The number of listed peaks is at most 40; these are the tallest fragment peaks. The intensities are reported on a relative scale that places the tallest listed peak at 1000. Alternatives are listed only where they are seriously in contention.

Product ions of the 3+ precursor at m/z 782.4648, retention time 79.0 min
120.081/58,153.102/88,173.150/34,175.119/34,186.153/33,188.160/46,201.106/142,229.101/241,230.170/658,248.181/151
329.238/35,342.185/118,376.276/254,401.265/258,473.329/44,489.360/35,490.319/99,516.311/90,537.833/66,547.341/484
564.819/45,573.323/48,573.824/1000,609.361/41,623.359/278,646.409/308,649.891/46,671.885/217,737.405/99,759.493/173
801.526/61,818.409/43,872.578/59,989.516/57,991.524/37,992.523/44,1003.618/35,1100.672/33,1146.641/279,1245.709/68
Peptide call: (+229.16)-VK(+229.16)DTEDVPMILVGNK(+229.16)
ID confidence: secure, 99%
Next best: none close
Elemental formula: C96[13C]12H184N21[15N]3O30S; Monoisotopic mass: 2344.3645 Da; Precursor mass error: +3.5 ppm; Matched intensity: 85%; Cleavages seen: 12 of 14; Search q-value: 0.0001
Labelled peaks:
m/z 376.276: y1
m/z 490.319: y2
m/z 547.341: y3
m/z 646.409: y4
m/z 759.493: y5
m/z 872.578: y6
m/z 1003.618: y7
m/z 1100.672: y8
m/z 329.238: b1
m/z 801.526: b3
m/z 401.265: b3²⁺
m/z 516.311: b5²⁺
m/z 1146.641: b6
m/z 573.824: b6²⁺
m/z 1245.709: b7
m/z 623.359: b7²⁺
m/z 671.885: b8²⁺
m/z 737.405: b9²⁺
m/z 564.819: b6-H2O²⁺
m/z 201.106: internal-PM-CO
m/z 229.101: internal-PM
m/z 342.185: internal-PMI
m/z 230.170: cleaved tag

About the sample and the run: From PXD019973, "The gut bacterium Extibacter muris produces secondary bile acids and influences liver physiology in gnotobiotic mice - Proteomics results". The sample was sourced from Mus musculus. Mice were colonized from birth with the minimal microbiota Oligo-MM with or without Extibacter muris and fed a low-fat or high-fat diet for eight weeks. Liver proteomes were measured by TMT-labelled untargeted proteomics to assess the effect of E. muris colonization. Digested with trypsin. The instrument was Q Exactive HF.